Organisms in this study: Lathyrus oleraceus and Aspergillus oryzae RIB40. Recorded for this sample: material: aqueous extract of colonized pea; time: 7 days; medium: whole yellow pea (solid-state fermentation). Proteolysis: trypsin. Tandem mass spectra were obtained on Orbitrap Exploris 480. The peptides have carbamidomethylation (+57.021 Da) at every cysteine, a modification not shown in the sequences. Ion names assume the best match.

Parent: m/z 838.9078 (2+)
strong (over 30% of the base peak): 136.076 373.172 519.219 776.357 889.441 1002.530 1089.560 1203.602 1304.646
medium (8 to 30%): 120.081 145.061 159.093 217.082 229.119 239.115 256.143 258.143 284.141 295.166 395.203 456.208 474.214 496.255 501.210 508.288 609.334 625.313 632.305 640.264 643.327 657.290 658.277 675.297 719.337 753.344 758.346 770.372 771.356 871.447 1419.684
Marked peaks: 519.22 y4 | 632.31 y5 | 719.34 y6 | 776.36 y7 | 889.44 y8 | 1002.53 y9 | 1089.56 y10 | 1203.60 y11 | 1304.65 y12 | 1419.68 y13 | 145.06 b2 | 258.14 b3 | 373.17 b4 | 474.21 b5 | 675.30 b7 | 501.21 y4-18 | 758.35 y7-18 | 456.21 b5-18 | 657.29 b7-18 | 658.28 b7-17 | 770.37 b8-18 | 771.36 b8-17 | 217.08 int DT | 229.12 int LD | 239.12 int HT | 395.20 int GSIH | 120.08 immonium F
Match: SGLDTNSLLGSIHTFD
P(correct): 99%
Modified residues: none | Molecular formula: C72H113N19O27 | Matched intensity: 78% | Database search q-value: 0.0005 | Protein match: glucan 1,4-alpha-glucosidase (AO090003000321, Q2ULP9) | Protein's organism: Aspergillus oryzae | Measured neutral mass: 1675.801 Da | Specificity: one end was not made by the enzyme